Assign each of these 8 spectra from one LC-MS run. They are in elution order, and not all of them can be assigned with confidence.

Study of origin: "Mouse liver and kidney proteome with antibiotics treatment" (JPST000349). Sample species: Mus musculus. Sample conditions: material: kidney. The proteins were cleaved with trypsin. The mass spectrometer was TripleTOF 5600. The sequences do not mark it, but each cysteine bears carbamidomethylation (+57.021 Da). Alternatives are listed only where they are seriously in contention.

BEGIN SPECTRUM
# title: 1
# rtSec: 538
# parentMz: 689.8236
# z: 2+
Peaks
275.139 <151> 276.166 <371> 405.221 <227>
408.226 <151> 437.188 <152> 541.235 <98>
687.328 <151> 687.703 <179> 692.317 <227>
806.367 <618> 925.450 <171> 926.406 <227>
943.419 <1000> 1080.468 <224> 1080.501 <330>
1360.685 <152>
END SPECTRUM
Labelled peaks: y(2) +TR = 276.17, y(6) = 692.32, y(7) +N = 806.37, y(8) +H = 943.42, y(9) +H = 1080.47, b(6) = 687.33
Best match: GQLHHNTGEETR (prob. 90%)
Monoisotopic mass: 1377.6385 Da
Matched intensity: 58%
Precursor neutral mass: 1377.633 Da
Order taken from the database: G1-L3, T7-E10, T11-R12

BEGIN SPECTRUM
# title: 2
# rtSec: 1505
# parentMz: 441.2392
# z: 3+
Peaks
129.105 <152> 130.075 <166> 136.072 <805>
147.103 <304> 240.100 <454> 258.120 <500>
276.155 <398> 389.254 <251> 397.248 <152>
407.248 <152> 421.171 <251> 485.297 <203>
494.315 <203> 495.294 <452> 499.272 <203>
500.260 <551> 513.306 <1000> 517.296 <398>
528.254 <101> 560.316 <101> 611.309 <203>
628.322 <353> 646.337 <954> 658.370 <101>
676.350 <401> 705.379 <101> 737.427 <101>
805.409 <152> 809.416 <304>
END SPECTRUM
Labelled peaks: y(2) +EK = 276.16, y(4) +QI = 517.30, y(5) +E = 646.34, y(6) +Y = 809.42, b(5) = 513.31, b(7) +YE = 805.41, y(5)-H2O = 628.32, b(5)-H2O = 495.29, int YEQ = 421.17
Best match: KLAEAYEQIEK (prob. 90%)
Monoisotopic mass: 1320.6925 Da
Matched intensity: 45%
Precursor neutral mass: 1320.696 Da
Order taken from the database: K1-A5, Q8-I9, E10-K11

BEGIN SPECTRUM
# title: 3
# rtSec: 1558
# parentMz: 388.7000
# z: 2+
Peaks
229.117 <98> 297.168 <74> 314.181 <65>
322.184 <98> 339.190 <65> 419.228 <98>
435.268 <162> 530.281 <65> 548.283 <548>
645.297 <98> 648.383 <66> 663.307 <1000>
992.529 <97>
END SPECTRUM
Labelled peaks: y(5) = 548.28, y(6) +D = 663.31, b(2) +LD = 229.12, y(6)-H2O = 645.30
Best match: LDSGTQR (prob. 90%)
Monoisotopic mass: 775.3824 Da
Matched intensity: 69%
Precursor neutral mass: 775.385 Da
Order taken from the database: S3-R7

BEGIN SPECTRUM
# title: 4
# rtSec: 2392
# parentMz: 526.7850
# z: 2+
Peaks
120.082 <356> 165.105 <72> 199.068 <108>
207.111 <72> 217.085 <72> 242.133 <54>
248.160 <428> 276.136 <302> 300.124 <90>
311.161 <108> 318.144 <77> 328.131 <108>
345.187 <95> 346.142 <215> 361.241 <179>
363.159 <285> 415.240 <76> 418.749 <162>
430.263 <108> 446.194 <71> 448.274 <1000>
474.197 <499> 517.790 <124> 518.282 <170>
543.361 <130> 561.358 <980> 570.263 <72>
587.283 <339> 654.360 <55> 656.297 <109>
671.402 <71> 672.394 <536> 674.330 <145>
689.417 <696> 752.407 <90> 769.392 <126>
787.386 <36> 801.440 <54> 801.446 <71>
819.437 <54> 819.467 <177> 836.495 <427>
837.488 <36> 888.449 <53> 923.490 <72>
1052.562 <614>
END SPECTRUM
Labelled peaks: y(2) +TK = 248.16, y(3) +I = 361.24, y(4) +S = 448.27, y(5) +L = 561.36, y(6) +Q = 689.42, y(7) +F = 836.50, y(7)²⁺ = 418.75, b(2) +ES = 217.09, y(4)-H2O = 430.26, y(5)-H2O = 543.36, y(6)-H2O = 671.40, y(6)-NH3 = 672.39, y(7)-NH3 = 819.47, b(2)-H2O = 199.07, b(3)-H2O = 346.14, b(4)-H2O = 474.20, b(5)-H2O = 587.28, b(7)-H2O = 787.39, b(8)-H2O = 888.45, parent = 1052.56, int FQ = 276.14, F immonium = 120.08
Best match: ESFQLSITK (prob. 99%)
Monoisotopic mass: 1051.5550 Da
Matched intensity: 77%
Precursor neutral mass: 1051.555 Da
Order taken from the database: E1-S2, T8-K9

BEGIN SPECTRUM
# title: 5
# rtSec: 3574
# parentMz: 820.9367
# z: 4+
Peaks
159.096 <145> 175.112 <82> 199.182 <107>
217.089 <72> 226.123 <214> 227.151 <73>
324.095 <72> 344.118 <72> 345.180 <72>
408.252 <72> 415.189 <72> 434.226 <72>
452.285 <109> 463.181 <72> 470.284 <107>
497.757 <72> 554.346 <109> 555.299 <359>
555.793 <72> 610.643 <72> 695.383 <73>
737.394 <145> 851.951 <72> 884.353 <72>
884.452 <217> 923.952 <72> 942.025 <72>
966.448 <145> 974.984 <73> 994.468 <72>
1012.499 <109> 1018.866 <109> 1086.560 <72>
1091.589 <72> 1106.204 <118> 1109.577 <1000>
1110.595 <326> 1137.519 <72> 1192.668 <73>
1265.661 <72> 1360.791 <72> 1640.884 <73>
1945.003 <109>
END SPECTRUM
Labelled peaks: y(6) = 737.39, y(7) +F = 884.45, y(9) +PQ = 1109.58, y(9)²⁺ = 555.30, y(26)³⁺ = 1018.87, b(4) = 470.28, b(6) +PQ = 695.38, b(17) = 1945.00, b(19)²⁺ +QV = 1086.56, y(7)-NH3²⁺ = 434.23, y(8)-H2O²⁺ = 497.76, a(2) = 199.18
Best match: ILWGPQLVTVHVKDENDQVPQFSQAIYR (prob. 90%)
Monoisotopic mass: 3279.7040 Da
Matched intensity: 45%
Precursor neutral mass: 3279.718 Da
Order taken from the database: W3-G4, P5-Q6, L7-D17, Q18-V19, P20-Q21, S23-R28

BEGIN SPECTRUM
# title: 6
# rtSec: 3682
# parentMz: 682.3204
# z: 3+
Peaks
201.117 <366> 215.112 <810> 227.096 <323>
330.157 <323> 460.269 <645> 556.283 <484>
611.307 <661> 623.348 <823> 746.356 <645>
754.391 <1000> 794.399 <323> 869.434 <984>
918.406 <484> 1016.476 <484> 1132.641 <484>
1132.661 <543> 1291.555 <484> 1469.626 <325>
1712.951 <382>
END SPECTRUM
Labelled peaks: y(5) = 623.35, y(6) +M = 754.39, y(7) +D = 869.43, y(8) +F = 1016.48, b(7) = 746.36, b(11) = 1291.56
Best match: HTSYISGPWFDMYLTAR (prob. 90%)
Monoisotopic mass: 2043.9513 Da
Matched intensity: 42%
Precursor neutral mass: 2043.939 Da
Order taken from the database: H1-G7, P8-W9, Y13-R17

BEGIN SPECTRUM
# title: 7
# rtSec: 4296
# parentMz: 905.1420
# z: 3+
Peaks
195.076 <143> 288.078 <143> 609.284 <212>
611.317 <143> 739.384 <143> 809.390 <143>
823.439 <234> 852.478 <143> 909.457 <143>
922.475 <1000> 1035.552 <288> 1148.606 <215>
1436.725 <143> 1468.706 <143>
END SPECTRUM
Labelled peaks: y(8) = 922.48, y(9) +I = 1035.55, b(8) = 739.38, b(9) +L = 852.48
Best match: IPSAVSSPLNSPLDRSGIDNTVFQAK (prob. 60%); alternatively NPAETLLLSEPLNGDLLGQYSQLAR selected as M+1 (prob. 15%)
More than one peptide fits the precursor and some of the fragments.
Precursor neutral mass: 2712.404 Da

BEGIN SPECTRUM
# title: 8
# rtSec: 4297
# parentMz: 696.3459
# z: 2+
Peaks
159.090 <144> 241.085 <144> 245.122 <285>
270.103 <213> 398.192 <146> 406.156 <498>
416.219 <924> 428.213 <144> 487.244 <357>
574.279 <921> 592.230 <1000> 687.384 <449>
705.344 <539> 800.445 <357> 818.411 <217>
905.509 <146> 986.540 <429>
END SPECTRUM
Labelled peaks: y(4) = 416.22, y(5) +A = 487.24, y(6) +S = 574.28, y(8) +LI = 800.45, y(9) +W = 986.54, b(3) +(+42.01)-SEF = 406.16, b(4) +W = 592.23, b(6) +LI = 818.41, b(2)-H2O = 241.09, W immonium = 159.09
Best match: (+42.01)-SEFWLISAPGDK (prob. 90%)
Monoisotopic mass: 1390.6769 Da
Matched intensity: 72%
Precursor neutral mass: 1390.677 Da
Order taken from the database: S1-F3, P9-K12